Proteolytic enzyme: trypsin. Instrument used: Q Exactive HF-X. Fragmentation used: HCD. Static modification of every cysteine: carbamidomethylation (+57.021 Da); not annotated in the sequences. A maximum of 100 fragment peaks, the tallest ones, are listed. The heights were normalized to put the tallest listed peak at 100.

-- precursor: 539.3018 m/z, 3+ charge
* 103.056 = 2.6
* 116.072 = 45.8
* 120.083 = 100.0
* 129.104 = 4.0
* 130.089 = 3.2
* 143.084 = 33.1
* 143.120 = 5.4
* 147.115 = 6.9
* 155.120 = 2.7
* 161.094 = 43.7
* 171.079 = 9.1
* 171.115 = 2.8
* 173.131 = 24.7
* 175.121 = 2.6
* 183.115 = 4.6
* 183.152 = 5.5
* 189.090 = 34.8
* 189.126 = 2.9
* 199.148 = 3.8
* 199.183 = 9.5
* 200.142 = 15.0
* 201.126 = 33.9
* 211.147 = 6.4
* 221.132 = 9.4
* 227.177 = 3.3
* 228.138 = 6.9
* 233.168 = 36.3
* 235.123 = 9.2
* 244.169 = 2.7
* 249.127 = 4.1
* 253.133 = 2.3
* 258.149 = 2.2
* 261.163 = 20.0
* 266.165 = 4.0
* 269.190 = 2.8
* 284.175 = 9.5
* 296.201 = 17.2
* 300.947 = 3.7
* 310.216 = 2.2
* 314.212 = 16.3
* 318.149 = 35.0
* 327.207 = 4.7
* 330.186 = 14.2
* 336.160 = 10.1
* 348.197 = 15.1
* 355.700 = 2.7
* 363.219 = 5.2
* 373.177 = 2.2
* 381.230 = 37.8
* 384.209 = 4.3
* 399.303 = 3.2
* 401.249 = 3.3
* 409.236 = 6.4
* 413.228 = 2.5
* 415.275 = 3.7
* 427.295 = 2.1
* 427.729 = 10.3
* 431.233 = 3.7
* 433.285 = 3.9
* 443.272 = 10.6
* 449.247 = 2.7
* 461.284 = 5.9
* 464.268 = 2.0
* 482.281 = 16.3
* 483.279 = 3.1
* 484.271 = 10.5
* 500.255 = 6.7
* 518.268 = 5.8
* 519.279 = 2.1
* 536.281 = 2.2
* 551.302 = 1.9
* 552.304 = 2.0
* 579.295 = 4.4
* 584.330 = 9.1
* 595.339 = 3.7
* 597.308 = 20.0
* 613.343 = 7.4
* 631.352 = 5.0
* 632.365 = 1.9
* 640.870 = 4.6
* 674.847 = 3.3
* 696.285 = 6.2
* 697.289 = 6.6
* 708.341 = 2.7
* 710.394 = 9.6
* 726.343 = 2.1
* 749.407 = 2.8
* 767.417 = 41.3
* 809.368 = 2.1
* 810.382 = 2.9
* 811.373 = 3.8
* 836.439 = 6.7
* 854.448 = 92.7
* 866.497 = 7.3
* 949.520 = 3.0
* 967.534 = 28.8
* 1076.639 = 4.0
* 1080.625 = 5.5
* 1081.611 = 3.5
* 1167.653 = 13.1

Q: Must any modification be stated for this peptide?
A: No, nothing to report.

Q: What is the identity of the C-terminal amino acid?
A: Residue: lysine (K).

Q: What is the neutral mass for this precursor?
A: That works out to 1614.884 Da: (m/z − 1.00728) × 3.

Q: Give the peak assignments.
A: 147.115 = y1 +K, 284.175 = y2 +H, 381.230 = y3 +P, 482.281 = y4 +T, 597.308 = y5 +D, 710.394 = y6 +L, 355.700 = y6++, 767.417 = y7 +G, 384.209 = y7++, 854.448 = y8 +S, 427.729 = y8++, 967.534 = y9 +I, 484.271 = y9++, 1080.625 = y10 +L, 1167.653 = y11 +S, 584.330 = y11++, 640.870 = y12++ +L, 189.090 = b2 +ST, 336.160 = b3 +F, 449.247 = b4 +L, 536.281 = b5 +S, 129.104 = y1-H2O, 130.089 = y1-NH3, 266.165 = y2-H2O, 363.219 = y3-H2O, 464.268 = y4-H2O, 579.295 = y5-H2O, 749.407 = y7-H2O, 836.439 = y8-H2O, 949.520 = y9-H2O, 632.365 = y12-NH3++, 171.079 = b2-H2O, 318.149 = b3-H2O, 431.233 = b4-H2O, 518.268 = b5-H2O, 631.352 = b6-H2O, 161.094 = a2, 143.120 = int GL-CO, 171.115 = int GL, 173.131 = int LS-CO, 183.115 = int LS-H2O, 199.183 = int LI-CO, 201.126 = int LS, 221.132 = int TF-CO, 227.177 = int LI, 233.168 = int FL-CO, 235.123 = int PH, 249.127 = int TF, 258.149 = int ISG, 261.163 = int FL, 296.201 = int LSL-H2O, 314.212 = int LSL, 330.186 = int FLS-H2O, 348.197 = int FLS, 373.177 = int SGLD, 427.295 = int LSLI, 461.284 = int FLSL, 120.083 = immonium F

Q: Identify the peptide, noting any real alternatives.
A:
#1 STFLSLISGLDTPHK (near certain, 99%)

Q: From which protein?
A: ABC transporter ATP-binding protein (yclH, A0A1D2LP82, Brochothrix thermosphacta), residues 47 to 61.